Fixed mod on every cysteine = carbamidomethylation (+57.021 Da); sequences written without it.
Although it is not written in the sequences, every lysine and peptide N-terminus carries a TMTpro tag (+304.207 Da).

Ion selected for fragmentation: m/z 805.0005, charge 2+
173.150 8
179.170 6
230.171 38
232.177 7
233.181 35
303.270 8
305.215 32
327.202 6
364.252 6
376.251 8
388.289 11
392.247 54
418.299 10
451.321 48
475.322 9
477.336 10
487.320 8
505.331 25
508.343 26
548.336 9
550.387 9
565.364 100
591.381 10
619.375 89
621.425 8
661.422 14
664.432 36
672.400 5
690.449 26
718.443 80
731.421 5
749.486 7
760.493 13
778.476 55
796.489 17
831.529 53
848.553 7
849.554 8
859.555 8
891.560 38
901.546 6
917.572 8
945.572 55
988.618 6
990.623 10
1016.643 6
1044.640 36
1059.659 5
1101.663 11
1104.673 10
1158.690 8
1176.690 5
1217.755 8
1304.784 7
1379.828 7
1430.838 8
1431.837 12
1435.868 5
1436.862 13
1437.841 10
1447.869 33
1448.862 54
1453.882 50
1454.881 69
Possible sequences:
1. SLNVLNVGGK (99%)
Intensity explained: 63% | Order not shown by the fragments: none
Assignments:
- 451.321: y1
- 508.343: y2
- 565.364: y3
- 664.432: y4
- 778.476: y5
- 891.560: y6
- 990.623: y7
- 1104.673: y8
- 1217.755: y9
- 392.247: b1
- 505.331: b2
- 619.375: b3
- 718.443: b4
- 831.529: b5
- 945.572: b6
- 1044.640: b7
- 1101.663: b8
- 1158.690: b9
- 548.336: y3-NH3
- 487.320: b2-H2O
- 364.252: a1
- 477.336: a2
- 591.381: a3
- 690.449: a4
- 917.572: a6
- 1016.643: a7
- 796.489: prec-NH3++
- 327.202: int(LNV)
- 305.215: tag ion

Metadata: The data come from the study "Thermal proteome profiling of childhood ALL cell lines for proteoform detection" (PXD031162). In terms of species, the sample is from Homo sapiens. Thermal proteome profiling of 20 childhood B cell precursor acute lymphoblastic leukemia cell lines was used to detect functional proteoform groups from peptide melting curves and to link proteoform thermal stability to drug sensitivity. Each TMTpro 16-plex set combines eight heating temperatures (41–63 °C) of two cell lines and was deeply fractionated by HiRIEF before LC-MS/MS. Sample conditions: material: cells; health: childhood B cell precursor acute lymphoblastic leukemia; extract: soluble protein after heat treatment; fraction: 56. Digestion: trypsin. Instrument: Q Exactive HF (fragmentation by HCD).